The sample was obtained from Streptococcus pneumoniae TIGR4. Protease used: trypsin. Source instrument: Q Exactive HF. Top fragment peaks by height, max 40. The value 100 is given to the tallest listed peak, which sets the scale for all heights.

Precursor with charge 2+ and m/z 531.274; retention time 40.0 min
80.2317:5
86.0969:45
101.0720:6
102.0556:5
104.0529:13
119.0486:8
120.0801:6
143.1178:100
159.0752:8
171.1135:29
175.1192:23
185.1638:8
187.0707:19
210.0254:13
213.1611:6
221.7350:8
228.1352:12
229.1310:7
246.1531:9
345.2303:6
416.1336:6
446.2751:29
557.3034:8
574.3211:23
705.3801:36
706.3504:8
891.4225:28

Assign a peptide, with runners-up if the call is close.
GLGEMQTVAR
Confidence in the match: firm, 99%

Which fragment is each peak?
{"L/I immonium": 86.0969, "Q immonium": 101.0720, "E immonium": 102.0556, "M immonium": 104.0529, "a2": 143.1178, "internal GE-CO": 159.0752, "b2": 171.1135, "y1": 175.1192, "internal GE": 187.0707, "b3": 228.1352, "y2-NH3": 229.1310, "y2": 246.1531, "y3": 345.2303, "y4": 446.2751, "y5-NH3": 557.3034, "y5": 574.3211, "y6": 705.3801, "y8": 891.4225}

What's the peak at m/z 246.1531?
The ion observed at m/z 246.1531 is y2. It represents the last 2 residues (AR), charge 1+.

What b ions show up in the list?
b2 and b3.

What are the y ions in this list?
y1, y2, y3, y4, y5, y6 and y8.